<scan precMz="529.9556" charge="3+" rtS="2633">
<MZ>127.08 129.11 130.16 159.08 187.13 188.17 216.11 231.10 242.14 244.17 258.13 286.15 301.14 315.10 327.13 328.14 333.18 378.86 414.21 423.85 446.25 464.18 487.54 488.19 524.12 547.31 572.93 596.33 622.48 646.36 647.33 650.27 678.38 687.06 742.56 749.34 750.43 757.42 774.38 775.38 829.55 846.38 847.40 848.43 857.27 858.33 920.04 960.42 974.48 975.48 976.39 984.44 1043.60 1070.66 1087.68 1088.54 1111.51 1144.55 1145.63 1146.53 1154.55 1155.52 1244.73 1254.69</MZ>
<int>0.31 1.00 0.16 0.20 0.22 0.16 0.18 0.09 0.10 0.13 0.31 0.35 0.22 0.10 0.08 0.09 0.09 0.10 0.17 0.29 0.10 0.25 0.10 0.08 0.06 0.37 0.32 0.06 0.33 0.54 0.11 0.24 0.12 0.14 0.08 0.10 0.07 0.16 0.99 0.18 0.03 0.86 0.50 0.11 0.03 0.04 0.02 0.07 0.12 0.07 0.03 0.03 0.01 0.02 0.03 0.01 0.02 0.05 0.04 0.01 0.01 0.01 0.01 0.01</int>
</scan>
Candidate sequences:
- NTEVGLKPVWYGPK: 99%
Chemical formula: C75H114N18O20
Mass error: -0.4 ppm
Share of listed intensity explained: 51%
Bonds covered: 11 of 13
Order not shown by the fragments: N1-T2, P13-K14
Peak labels:
- 129.11: y1-18
- 159.08: immonium W
- 216.11: b2
- 244.17: y2
- 301.14: y3
- 327.13: b3-18
- 328.14: b3-17
- 423.85: y7(2+)
- 446.25: y4-18
- 464.18: y4
- 487.54: y8(2+)
- 524.12: prec-18(3+)
- 572.93: y10(2+)
- 596.33: b6-18
- 622.48: y11(2+)
- 650.27: y5
- 687.06: y12(2+)
- 749.34: y6
- 846.38: y7
- 847.40: y7 iso1
- 974.48: y8
- 975.48: y8 iso1
- 1087.68: y9
- 1088.54: y9 iso1
- 1144.55: y10
- 1145.63: y10 iso1

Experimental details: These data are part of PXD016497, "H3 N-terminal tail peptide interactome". Sampled organism(s): Xenopus laevis. Recorded for this sample: material: egg extract; extract: biotinylated H3.3 N-terminal tail peptide pull-down, streptavidin beads. Proteolysis: trypsin. The fragmentation method was HCD, and the measurements were made on Orbitrap Fusion. Fragment tolerance: 0.5 m/z.